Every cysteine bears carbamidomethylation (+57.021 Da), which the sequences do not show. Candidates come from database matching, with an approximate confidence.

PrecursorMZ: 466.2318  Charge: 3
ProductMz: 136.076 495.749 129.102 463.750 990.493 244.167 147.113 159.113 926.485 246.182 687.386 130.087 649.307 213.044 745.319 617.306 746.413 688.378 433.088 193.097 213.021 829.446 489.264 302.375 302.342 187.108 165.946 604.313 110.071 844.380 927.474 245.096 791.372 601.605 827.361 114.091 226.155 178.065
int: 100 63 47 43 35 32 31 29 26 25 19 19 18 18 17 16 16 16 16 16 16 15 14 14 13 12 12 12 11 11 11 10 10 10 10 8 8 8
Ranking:
- VSGYPM[Oxidation]KENEVK, confident, 99%
Molecular formula: C60H97N15O21S; Calculated monoisotopic mass: 1395.6704 Da; Cleavages seen: 7 of 11; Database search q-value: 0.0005; Organism: Saccharomyces cerevisiae; Residues the ladder does not order: G3-Y4, P5-M6, K7-E8, N9-E10
Marked peaks:
129.102 → y1-H2O
130.087 → y1-NH3
136.076 → immonium Y
147.113 → y1
159.113 → a2
187.108 → b2
245.096 → int. PM[Oxidation]
246.182 → y2
463.750 → y8-CH4SO++
489.264 → y4
495.749 → y8++
617.306 → y11-CH4SO++
649.307 → y11++
745.319 → int. PM[Oxidation]KENE
746.413 → y6
829.446 → y7-CH4SO
990.493 → y8

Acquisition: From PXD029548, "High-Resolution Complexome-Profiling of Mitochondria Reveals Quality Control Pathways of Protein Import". Material from Saccharomyces cerevisiae was analysed. Recorded for this sample: material: isolated mitochondria; extract: digitonin-solubilised protein complexes, blue native gel slice; fraction: gel slice 113. Enzyme: trypsin. The instrument was Orbitrap Exploris 480.